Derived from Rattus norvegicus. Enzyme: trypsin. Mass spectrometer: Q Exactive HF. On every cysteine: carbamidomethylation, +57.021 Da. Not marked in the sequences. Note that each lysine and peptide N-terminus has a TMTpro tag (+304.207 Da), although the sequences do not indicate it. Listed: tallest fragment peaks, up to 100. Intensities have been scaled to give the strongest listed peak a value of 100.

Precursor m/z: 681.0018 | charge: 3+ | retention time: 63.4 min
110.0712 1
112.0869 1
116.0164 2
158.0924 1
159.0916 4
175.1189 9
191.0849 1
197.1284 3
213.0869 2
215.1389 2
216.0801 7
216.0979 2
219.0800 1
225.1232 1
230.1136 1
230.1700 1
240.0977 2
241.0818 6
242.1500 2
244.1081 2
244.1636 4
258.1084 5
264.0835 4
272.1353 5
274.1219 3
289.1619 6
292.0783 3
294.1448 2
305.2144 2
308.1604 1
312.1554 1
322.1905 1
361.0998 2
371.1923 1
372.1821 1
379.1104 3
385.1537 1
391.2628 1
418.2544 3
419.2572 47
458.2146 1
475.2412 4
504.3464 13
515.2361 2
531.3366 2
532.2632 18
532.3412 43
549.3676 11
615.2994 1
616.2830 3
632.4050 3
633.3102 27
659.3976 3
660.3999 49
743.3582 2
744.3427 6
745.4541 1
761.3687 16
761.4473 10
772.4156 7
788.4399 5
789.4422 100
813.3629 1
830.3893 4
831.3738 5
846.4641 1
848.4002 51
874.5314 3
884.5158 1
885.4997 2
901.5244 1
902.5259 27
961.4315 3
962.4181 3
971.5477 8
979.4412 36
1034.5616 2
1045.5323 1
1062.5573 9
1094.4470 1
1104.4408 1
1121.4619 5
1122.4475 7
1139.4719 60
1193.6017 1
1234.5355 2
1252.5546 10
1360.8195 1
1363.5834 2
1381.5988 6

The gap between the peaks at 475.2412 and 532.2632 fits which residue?
Spacing 57.0220 -> glycine (G), residue mass 57.0215.

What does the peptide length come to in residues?
Number of residues: 14.

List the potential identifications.
NIQEICMSQTGWNR - high

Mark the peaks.
ion	m/z
R-NH3 immonium	112.0869
y1-NH3	158.0924
W immonium	159.0916
y1	175.1189
int MS-CO	191.0849
int SQ	216.0979
int MS	219.0800
int QT	230.1136
int QE-H2O	240.0977
int IQ	242.1500
int GW	244.1081
int QE	258.1084
int CM-CO	264.0835
y2-NH3	272.1353
int IC	274.1219
y2	289.1619
int CM	292.0783
intact tag	305.2144
int CMS-H2O	361.0998
int IQE	371.1923
y6-H2O++	372.1821
int CMS	379.1104
a1	391.2628
b1	419.2572
y3-NH3	458.2146
y3	475.2412
a2	504.3464
y4-NH3	515.2361
y4	532.2632
b2	532.3412
y5-H2O	615.2994
y5-NH3	616.2830
a3	632.4050
y5	633.3102
b3	660.3999
y6-H2O	743.3582
y6-NH3	744.3427
y6	761.3687
a4	761.4473
b4-NH3	772.4156
b4	789.4422
y7-H2O	830.3893
y7-NH3	831.3738
y7	848.4002
a5	874.5314
b5-H2O	884.5158
b5-NH3	885.4997
b5	902.5259
y8-H2O	961.4315
y8-NH3	962.4181
y8	979.4412
a6	1034.5616
b6-NH3	1045.5323
b6	1062.5573
y9-H2O	1121.4619
y9-NH3	1122.4475
y9	1139.4719
b7	1193.6017
y10-H2O	1234.5355
y10	1252.5546
y11-H2O	1363.5834
y11	1381.5988

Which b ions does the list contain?
b1, b2, b3, b4, b5, b6 and b7.

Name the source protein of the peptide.
Glucose-6-phosphate 1-dehydrogenase (G6pdx, P05370), residues 153 to 166.

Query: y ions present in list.
y1, y2, y3, y4, y5, y6, y7, y8, y9, y10 and y11.

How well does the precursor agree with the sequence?
The theoretical value, m/z 681.0020, yields a relative error of -0.3 ppm.